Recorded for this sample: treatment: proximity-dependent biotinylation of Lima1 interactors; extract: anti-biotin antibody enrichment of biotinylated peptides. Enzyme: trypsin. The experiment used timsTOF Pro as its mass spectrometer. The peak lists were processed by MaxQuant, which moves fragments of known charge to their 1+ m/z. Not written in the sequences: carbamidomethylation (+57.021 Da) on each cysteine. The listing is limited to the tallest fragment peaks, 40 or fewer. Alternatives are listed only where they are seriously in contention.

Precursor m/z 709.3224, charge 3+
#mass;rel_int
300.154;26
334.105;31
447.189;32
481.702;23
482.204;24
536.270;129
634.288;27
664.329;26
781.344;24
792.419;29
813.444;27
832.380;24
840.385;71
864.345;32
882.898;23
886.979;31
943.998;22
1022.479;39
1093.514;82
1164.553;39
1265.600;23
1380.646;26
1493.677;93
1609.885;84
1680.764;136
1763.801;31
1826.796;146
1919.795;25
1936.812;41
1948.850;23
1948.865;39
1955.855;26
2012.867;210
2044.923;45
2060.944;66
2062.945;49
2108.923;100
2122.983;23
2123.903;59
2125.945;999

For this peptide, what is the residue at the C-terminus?
Lysine, written K.

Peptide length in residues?
18 amino acid residues.

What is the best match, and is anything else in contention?
LGEM[Oxidation]WNNTAADDKQPYEK
Probability correct: 99%

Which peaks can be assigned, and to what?
- 300.15: b3
- 334.11: GEM[Oxidation] internal
- 447.19: b4
- 536.27: y4
- 664.33: y5
- 792.42: y6
- 840.39: y14++
- 1022.48: y8
- 1093.51: y9
- 1164.55: y10
- 1265.60: y11
- 1493.68: y13
- 1826.80: y15
- 1948.87: y17-CH4SO
- 1955.86: y16
- 2012.87: y17
- 2125.95: precursor

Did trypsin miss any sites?
The count is 1, after K13.